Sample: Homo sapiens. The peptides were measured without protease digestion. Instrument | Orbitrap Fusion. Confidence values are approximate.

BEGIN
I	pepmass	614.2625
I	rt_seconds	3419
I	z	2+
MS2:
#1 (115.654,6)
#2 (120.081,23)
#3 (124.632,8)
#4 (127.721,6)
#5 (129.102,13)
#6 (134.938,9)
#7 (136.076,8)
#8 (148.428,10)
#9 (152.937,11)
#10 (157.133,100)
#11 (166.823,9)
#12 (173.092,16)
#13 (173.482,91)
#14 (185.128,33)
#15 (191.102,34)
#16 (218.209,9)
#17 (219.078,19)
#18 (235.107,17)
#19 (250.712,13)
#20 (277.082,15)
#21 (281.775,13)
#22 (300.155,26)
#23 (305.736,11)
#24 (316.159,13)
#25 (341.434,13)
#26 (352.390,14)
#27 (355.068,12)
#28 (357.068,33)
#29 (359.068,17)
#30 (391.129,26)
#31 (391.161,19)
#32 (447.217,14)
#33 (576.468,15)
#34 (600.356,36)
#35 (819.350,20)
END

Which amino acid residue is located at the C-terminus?
A, that is, alanine.

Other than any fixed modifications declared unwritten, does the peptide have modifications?
Yes, specifically oxidation on M8.

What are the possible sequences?
ALDFENEM(+15.99)ATA
Est. probability: 0.99

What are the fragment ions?
120.081 -> Imm-F, 157.133 -> a2, 173.092 -> y2-H2O, 185.128 -> b2, 191.102 -> y2, 300.155 -> b3, 391.129 -> int(NEM(+15.99)), 391.161 -> y4-H2O, 447.217 -> b4, 819.350 -> b7

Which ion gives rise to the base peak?
m/z 157.133: a2, the first 2 residues (AL), charge 1+, minus CO.

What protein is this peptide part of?
Actin, alpha skeletal muscle (ACTA1, P68133), residues 222 to 232; number of other genes with the same peptide: 3.